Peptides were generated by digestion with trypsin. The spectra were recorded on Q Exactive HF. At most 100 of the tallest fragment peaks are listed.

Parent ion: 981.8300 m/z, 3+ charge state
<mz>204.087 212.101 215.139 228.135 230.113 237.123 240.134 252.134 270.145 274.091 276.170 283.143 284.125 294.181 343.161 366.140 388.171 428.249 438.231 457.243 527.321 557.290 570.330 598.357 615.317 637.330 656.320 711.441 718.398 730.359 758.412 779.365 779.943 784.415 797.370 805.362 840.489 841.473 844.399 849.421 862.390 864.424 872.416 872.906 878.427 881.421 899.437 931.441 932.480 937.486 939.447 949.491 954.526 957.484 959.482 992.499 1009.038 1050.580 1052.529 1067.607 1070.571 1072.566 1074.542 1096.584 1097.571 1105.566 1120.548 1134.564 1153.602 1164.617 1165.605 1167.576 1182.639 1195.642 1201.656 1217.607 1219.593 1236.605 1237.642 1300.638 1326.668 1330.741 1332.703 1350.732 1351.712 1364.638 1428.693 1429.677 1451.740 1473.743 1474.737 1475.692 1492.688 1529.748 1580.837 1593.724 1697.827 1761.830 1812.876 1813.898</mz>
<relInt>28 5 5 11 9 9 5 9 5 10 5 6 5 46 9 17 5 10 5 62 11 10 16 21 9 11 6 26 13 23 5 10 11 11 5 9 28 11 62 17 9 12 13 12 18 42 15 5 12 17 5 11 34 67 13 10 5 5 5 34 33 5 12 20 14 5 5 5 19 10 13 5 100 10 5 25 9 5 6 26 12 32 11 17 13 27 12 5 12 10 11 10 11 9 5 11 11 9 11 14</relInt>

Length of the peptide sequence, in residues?
The peptide has 25 residues.

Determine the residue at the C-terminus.
Lysine, K.

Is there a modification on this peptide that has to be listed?
Yes, the peptide is modified: oxidation on M16, oxidation on M17 and carbamidomethylation on C21.

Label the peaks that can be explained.
294.181 y2, 457.243 y3, 570.330 y4, 730.359 y5, 844.399 y6, 957.484 y7, 1070.571 y8, 1217.607 y9, 1364.638 y10, 1492.688 y11, 1593.724 y12, 797.370 y12 2+, 1761.830 y14, 881.421 y14 2+, 527.321 b5, 598.357 b6, 711.441 b7, 840.489 b8, 954.526 b9, 1067.607 b10, 1182.639 b11, 1350.732 b13, 276.170 y2-H2O, 1153.602 y9-CH4SO, 1300.638 y10-CH4SO, 1428.693 y11-CH4SO, 1475.692 y11-NH3, 1529.748 y12-CH4SO, 1697.827 y14-CH4SO, 849.421 y14-CH4SO 2+, 872.416 y14-H2O 2+, 872.906 y14-NH3 2+, 1812.876 y15-CH4SO, 937.486 b9-NH3, 1050.580 b10-NH3, 1164.617 b11-H2O, 1165.605 b11-NH3, 1332.703 b13-H2O, 212.101 TQ-H2O internal, 228.135 NI internal, 230.113 TQ internal, 252.134 PAT-H2O internal, 270.145 PAT internal, 284.125 DPA internal, 343.161 NID internal, 428.249 IKDA internal

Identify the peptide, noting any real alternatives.
GLIKDALENIDPATQM[Oxidation]M[Oxidation]ILNC[Carbamidomethyl]IYFK
Confidence: 0.99
Other candidates: -

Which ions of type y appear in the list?
y2, y3, y4, y5, y6, y7, y8, y9, y10, y11, y12 and y14.

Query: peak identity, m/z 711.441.
m/z 711.441: b7, the first 7 residues (GLIKDAL), charge 1+.

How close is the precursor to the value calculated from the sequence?
Taking 981.8270 as the calculated m/z, the error equals +3.1 ppm.

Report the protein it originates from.
Heparin cofactor 2 (SERPIND1, P05546), residues 272 to 296.